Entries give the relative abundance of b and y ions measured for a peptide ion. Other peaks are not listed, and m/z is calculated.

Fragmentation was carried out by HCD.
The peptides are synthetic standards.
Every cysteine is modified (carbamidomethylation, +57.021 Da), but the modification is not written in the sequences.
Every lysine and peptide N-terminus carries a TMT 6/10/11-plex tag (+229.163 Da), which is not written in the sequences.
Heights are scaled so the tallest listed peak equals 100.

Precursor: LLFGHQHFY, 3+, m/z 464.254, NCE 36
182.0812 (20%) y1
329.1496 (13%) y2
343.2543 (77%) b1
366.1666 (3%) y5^2+
394.6774 (1%) y6^2+
399.2472 (20%) b5^2+
456.3383 (100%) b2
463.2765 (41%) b6^2+
466.2085 (11%) y3
531.8060 (6%) b7^2+
594.2671 (2%) y4
603.4067 (36%) b3
660.4282 (93%) b4
731.3260 (2%) y5
788.3475 (3%) y6
797.4871 (52%) b5
925.5457 (40%) b6
935.4158 (2%) y7

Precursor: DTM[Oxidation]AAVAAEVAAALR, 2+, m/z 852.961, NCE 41
175.1190 (100%) y1
288.2030 (12%) y2
345.1971 (96%) b1
359.2401 (12%) y3
430.2773 (14%) y4
446.2448 (45%) b2
501.3144 (16%) y5
593.2802 (9%) b3
600.3828 (29%) y6
664.3173 (12%) b4
729.4254 (7%) y7
735.3544 (22%) b5
800.4625 (17%) y8
834.4229 (12%) b6
871.4996 (27%) y9
905.4600 (6%) b7
970.5680 (17%) y10
976.4971 (3%) b8
1105.5397 (5%) b9
1112.6422 (23%) y12

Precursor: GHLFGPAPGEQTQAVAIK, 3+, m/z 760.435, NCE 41
212.6289 (3%) b2^2+
269.1710 (5%) b3^2+
287.1917 (15%) b1
342.7052 (4%) b4^2+
371.2159 (30%) b5^2+
376.2757 (85%) y1
419.7423 (8%) b6^2+
424.2506 (100%) b2
455.2608 (16%) b7^2+
489.3598 (50%) y2
532.2980 (4%) b9^2+
537.3347 (70%) b3
560.3969 (76%) y3
596.8193 (4%) b10^2+
659.4653 (38%) y4
660.8485 (2%) b11^2+
684.4031 (48%) b4
711.3724 (2%) b12^2+
730.5024 (28%) y5
741.4245 (53%) b5
838.4773 (12%) b6
858.5610 (8%) y6
909.5144 (54%) b7
959.6087 (6%) y7
1063.5886 (4%) b9
1192.6312 (8%) b10
1320.6898 (2%) b11

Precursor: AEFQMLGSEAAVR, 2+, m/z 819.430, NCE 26
175.1190 (92%) y1
274.1874 (9%) y2
301.2073 (58%) b1
345.2245 (11%) y3
416.2616 (92%) y4
430.2499 (100%) b2
577.3184 (32%) b3
689.3577 (43%) y7
705.3769 (39%) b4
802.4418 (38%) y8
836.4174 (45%) b5
933.4822 (23%) y9
949.5015 (33%) b6
1006.5229 (14%) b7
1093.5549 (6%) b8
1208.6093 (34%) y11
1222.5975 (27%) b9
1293.6346 (10%) b10
1364.6718 (10%) b11
1463.7402 (14%) b12